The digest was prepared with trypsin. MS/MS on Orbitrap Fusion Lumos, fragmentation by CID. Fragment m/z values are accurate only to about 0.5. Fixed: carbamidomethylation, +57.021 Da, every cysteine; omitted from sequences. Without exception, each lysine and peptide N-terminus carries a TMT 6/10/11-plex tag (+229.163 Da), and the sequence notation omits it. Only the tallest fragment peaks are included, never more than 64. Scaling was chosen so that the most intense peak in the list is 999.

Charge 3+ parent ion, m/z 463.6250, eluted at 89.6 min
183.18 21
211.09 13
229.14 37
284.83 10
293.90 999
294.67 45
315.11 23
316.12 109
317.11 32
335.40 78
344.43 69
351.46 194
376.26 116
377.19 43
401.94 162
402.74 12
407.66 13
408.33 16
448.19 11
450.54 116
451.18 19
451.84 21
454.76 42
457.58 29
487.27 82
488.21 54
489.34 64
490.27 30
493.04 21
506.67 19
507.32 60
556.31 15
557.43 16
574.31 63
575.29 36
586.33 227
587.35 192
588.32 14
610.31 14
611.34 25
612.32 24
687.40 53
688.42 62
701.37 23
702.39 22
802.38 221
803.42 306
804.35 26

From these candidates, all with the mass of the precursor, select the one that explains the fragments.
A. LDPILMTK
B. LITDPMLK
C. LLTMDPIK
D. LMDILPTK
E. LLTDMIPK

C, LLTMDPIK. How many b and y ions match? 1 for A, 3 for B, 9 for C, 5 for D and 5 for E.

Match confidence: 98%
Peak labels: y3(2+) at 293.90 | y4(2+) at 351.46 | y1 at 376.26 | b6(2+) at 450.54 | y2 at 489.34 | b7(2+) at 507.32 | y3 at 586.33 | b4 at 688.42 | y4 at 701.37 | b5 at 803.42 | b5 M+1 at 804.35